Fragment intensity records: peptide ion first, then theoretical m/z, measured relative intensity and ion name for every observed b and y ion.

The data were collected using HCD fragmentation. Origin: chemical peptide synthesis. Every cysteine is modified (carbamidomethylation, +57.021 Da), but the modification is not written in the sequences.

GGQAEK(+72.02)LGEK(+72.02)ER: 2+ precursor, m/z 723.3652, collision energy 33
[115.050,62] b2
[175.119,220] y1
[243.109,343] b3
[304.162,85] y2
[314.146,137] b4
[402.217,15] y6 2+
[443.188,87] b5
[502.275,18] y7 2+
[504.278,211] y3
[633.320,179] y4
[643.305,49] b6
[690.342,999] y5
[756.389,28] b7
[803.426,706] y6
[942.453,9] b9
[1003.542,619] y7
[1132.584,534] y8
[1142.569,8] b10
[1203.622,395] y9

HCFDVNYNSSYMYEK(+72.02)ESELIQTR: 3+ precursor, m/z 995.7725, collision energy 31
[175.119,301] y1
[276.167,304] y2
[404.225,556] y3
[468.687,13] b7 2+
[517.309,324] y4
[588.317,60] y9 2+
[612.741,21] b10 2+
[630.393,341] y5
[652.838,24] y10 2+
[694.272,76] b11 2+
[734.370,71] y11 2+
[759.436,109] y6
[759.792,14] b12 2+
[773.304,15] b6
[924.938,86] y14 2+
[1175.627,999] y9
[1224.474,22] b10
[1304.669,93] y10
[1467.733,189] y11
[1518.578,10] b12
[1598.773,6] y12

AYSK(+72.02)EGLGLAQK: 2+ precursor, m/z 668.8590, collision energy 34
[147.113,396] y1
[235.108,353] b2
[275.171,240] y2
[322.140,68] b3
[346.208,540] y3
[459.293,149] y4
[508.293,103] y9 2+
[516.314,600] y5
[629.398,146] y6
[651.298,60] b5
[686.420,934] y7
[815.462,999] y8
[1015.578,285] y9
[1102.610,778] y10

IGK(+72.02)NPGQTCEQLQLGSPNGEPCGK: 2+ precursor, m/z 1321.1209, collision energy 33
[147.113,111] y1
[204.134,370] y2
[371.229,999] b3
[485.272,562] b4
[647.282,187] y6
[767.405,231] b7
[1002.431,820] y10
[1136.010,296] y21 2+

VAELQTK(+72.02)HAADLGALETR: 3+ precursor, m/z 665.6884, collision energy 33
[171.113,956] b2
[175.119,480] y1
[276.167,442] y2
[300.155,460] b3
[405.209,205] y3
[413.239,103] b4
[518.293,281] y4
[525.783,49] b9 2+
[577.302,378] y11 2+
[589.330,220] y5
[618.815,77] b11 2+
[646.352,999] y6
[677.360,167] y12 2+
[727.884,266] y13 2+
[759.436,571] y7
[791.913,182] y14 2+
[848.455,479] y15 2+
[874.463,458] y8
[912.976,384] y16 2+
[945.500,671] y9
[948.495,472] y17 2+
[1016.537,736] y10
[1153.596,760] y11
[1236.622,143] b11
[1353.712,139] y12
[1454.760,139] y13

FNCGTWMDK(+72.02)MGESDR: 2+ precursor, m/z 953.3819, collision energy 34
[175.119,839] y1
[262.119,328] b2
[290.146,67] y2
[377.178,333] y3
[479.171,78] b4
[506.221,87] y4
[563.242,706] y5
[694.282,439] y6
[894.399,766] y7
[1009.425,715] y8
[1140.466,999] y9
[1326.545,843] y10
[1427.593,165] y11
[1484.614,408] y12

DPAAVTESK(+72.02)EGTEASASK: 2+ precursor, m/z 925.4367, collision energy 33
[147.113,29] y1
[213.087,218] b2
[234.145,106] y2
[284.124,791] b3
[305.182,76] y3
[355.161,999] b4
[392.214,155] y4
[454.230,321] b5
[463.251,174] y5
[555.277,88] b6
[592.294,96] y6
[684.320,44] b7
[693.341,58] y7
[698.826,12] y13 2+
[750.363,289] y8
[771.352,16] b8
[879.405,230] y9
[971.468,18] b9
[1079.521,144] y10
[1100.511,24] b10
[1166.554,313] y11
[1295.596,214] y12
[1396.644,610] y13
[1495.712,265] y14
[1566.749,90] y15
[1637.786,34] y16

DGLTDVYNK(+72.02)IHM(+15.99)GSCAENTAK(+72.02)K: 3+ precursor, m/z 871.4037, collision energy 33
[147.113,416] y1
[173.056,291] b2
[286.140,860] b3
[347.229,999] y2
[387.187,399] b4
[418.266,423] y3
[502.214,247] b5
[519.314,187] y4
[601.283,59] b6
[633.357,256] y5
[762.399,126] y6
[833.436,195] y7
[1137.521,88] y10
[1249.089,446] y21 2+

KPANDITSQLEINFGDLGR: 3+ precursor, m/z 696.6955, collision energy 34
[175.119,175] y1
[226.155,37] b2
[232.140,103] y2
[297.192,17] b3
[320.177,32] b6 2+
[332.674,14] y6 2+
[345.224,623] y3
[370.701,102] b7 2+
[411.235,16] b4
[414.217,20] b8 2+
[460.251,76] y4
[478.246,85] b9 2+
[517.273,603] y5
[526.262,160] b5
[534.788,43] b10 2+
[599.309,48] b11 2+
[639.346,258] b6
[664.341,526] y6
[740.394,236] b7
[778.384,999] y7
[786.407,17] b14 2+
[827.426,139] b8
[891.468,664] y8
[955.484,655] b9
[957.484,101] b18 2+
[1020.511,463] y9
[1068.568,183] b10
[1133.595,186] y10
[1197.611,344] b11
[1310.695,29] b12